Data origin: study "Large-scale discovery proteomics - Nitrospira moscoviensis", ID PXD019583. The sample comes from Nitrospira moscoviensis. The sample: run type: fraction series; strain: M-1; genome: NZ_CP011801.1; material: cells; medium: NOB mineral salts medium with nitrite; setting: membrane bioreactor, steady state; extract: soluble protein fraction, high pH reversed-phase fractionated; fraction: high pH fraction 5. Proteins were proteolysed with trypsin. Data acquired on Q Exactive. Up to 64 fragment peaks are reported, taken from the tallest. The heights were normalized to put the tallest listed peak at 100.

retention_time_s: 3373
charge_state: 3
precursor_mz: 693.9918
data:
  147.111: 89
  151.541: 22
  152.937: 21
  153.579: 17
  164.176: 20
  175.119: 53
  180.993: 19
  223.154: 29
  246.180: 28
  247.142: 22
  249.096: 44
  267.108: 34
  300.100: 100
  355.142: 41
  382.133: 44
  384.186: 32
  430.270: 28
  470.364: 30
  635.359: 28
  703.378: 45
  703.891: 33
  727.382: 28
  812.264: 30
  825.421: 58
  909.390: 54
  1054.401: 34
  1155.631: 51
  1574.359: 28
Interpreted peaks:
- y1, 147.11
- y2, 246.18
- y4, 430.27
- y10, 1155.63
- y12++, 703.38
- y14++, 825.42
- b3, 300.10
- b7, 812.26
- b9, 1054.40
- b16-NH3++, 909.39
- internal EH-H2O, 249.10
- internal EH, 267.11
- internal DEH, 382.13
Ranking:
#1 [-17.0265]-QGMMDEHIEVGHRFPSVK, probability 0.99
Elemental formula: C90H138N26O27S2
Theoretical neutral mass: 2078.9666 Da
Bond coverage: 9 of 17
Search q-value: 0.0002
Protein match: Chlorite dismutase (cld2, A0A0K2GDB5)
Location: 158-175
Organism: Nitrospira moscoviensis